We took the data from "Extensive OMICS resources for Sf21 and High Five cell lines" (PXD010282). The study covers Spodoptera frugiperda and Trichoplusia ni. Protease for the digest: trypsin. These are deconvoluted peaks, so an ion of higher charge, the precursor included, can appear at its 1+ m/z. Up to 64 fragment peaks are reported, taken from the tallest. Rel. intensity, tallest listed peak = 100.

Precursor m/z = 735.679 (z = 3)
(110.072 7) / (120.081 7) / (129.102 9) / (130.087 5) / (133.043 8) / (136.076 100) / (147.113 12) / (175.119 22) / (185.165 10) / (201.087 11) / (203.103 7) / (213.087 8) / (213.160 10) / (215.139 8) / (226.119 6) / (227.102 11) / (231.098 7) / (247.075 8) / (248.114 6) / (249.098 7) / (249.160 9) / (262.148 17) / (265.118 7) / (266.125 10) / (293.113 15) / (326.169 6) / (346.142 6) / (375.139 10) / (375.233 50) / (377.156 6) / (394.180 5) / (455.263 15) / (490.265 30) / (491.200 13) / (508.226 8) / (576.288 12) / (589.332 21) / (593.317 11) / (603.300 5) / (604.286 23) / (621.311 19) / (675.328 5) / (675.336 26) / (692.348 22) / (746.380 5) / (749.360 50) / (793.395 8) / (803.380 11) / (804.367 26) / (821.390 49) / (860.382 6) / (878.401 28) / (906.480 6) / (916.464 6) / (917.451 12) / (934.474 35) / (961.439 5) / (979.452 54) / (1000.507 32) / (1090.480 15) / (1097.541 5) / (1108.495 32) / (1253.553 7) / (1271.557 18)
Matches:
#1 QHQNIAELYETEC(+57.02)VDLSR	firm
Modifications: carbamidomethylation on C13
Formula: C92H145N27O34S
Calculated mass: 2204.0168 Da
Bonds covered: 16 of 17
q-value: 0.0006
Precursor neutral mass: 2204.015 Da
Stretches of unproven order: Q1-H2
Peak labels: 175.119 -> y1 | 262.148 -> y2 | 375.233 -> y3 | 490.265 -> y4 | 589.332 -> y5 | 749.360 -> y6 | 878.401 -> y7 | 979.452 -> y8 | 1108.495 -> y9 | 1271.557 -> y10 | 266.125 -> b2 | 394.180 -> b3 | 508.226 -> b4 | 621.311 -> b5 | 692.348 -> b6 | 821.390 -> b7 | 934.474 -> b8 | 1097.541 -> b9 | 961.439 -> y8-H2O | 1090.480 -> y9-H2O | 1253.553 -> y10-H2O | 248.114 -> b2-H2O | 249.098 -> b2-NH3 | 377.156 -> b3-NH3 | 491.200 -> b4-NH3 | 603.300 -> b5-H2O | 604.286 -> b5-NH3 | 803.380 -> b7-H2O | 804.367 -> b7-NH3 | 916.464 -> b8-H2O | 917.451 -> b8-NH3 | 593.317 -> a5 | 793.395 -> a7 | 906.480 -> a8 | 201.087 -> int AE | 203.103 -> int ET-CO | 213.087 -> int ET-H2O | 231.098 -> int ET | 265.118 -> int YE-CO | 293.113 -> int YE | 110.072 -> imm. H | 133.043 -> imm. C(cam) | 136.076 -> imm. Y